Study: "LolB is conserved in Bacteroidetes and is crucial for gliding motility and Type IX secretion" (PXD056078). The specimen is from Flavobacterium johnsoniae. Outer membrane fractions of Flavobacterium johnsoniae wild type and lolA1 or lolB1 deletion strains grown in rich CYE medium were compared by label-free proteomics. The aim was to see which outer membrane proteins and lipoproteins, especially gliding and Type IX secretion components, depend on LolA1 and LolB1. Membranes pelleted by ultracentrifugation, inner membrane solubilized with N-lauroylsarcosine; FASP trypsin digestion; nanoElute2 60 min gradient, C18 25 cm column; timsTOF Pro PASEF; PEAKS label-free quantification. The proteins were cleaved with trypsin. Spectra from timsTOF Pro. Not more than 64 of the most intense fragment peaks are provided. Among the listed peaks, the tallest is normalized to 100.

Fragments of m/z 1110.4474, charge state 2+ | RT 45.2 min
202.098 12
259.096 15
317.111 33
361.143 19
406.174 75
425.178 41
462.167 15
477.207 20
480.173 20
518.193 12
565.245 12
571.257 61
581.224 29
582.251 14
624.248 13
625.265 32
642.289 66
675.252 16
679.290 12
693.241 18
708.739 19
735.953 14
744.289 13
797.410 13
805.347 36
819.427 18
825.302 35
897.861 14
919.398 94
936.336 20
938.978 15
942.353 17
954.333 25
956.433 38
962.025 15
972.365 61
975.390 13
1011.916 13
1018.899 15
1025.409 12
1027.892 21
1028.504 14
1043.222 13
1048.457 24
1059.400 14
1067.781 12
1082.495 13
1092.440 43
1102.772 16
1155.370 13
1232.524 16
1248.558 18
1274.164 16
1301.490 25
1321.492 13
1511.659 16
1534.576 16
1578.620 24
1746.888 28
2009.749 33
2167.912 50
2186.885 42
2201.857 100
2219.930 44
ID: SNDYTEDFSNQNYAFGNSF, firm
Modified residues: none
Molecular formula: C97H126N24O37
Theoretical neutral mass: 2218.8716 Da
Bond coverage: 10 of 18
Source protein: TonB-dependent receptor (SAMN05444388_10613, A0A1M5PR17)
Location: 419-437
Protein's organism: Flavobacterium johnsoniae
Residues whose order the peaks leave open: S1-D3, E6-D7, N10-Q11, F15-F19
Annotated peaks:
202.098 12 ?
259.096 15 ?
317.111 33 b3
361.143 19 ?
406.174 75 y4-H2O
425.178 41 ?
462.167 15 b4-H2O
477.207 20 ?
480.173 20 b4
518.193 12 ?
565.245 12 ?
571.257 61 y5
581.224 29 b5
582.251 14 ?
624.248 13 ?
625.265 32 y6-NH3
642.289 66 y6
675.252 16 ?
679.290 12 ?
693.241 18 b6-NH3
708.739 19 ?
735.953 14 ?
744.289 13 ?
797.410 13 ?
805.347 36 y7
819.427 18 ?
825.302 35 b7
897.861 14 ?
919.398 94 y8
936.336 20 ?
938.978 15 ?
942.353 17 ?
954.333 25 b8-H2O
956.433 38 ?
962.025 15 ?
972.365 61 b8
975.390 13 ?
1011.916 13 ?
1018.899 15 ?
1025.409 12 ?
1027.892 21 ?
1028.504 14 ?
1043.222 13 ?
1048.457 24 ?
1059.400 14 b9
1067.781 12 ?
1082.495 13 ?
1092.440 43 ?
1102.772 16 ?
1155.370 13 ?
1232.524 16 ?
1248.558 18 y11
1274.164 16 ?
1301.490 25 b11
1321.492 13 ?
1511.659 16 ?
1534.576 16 ?
1578.620 24 b13
1746.888 28 ?
2009.749 33 ?
2167.912 50 ?
2186.885 42 ?
2201.857 100 ?
2219.930 44 ?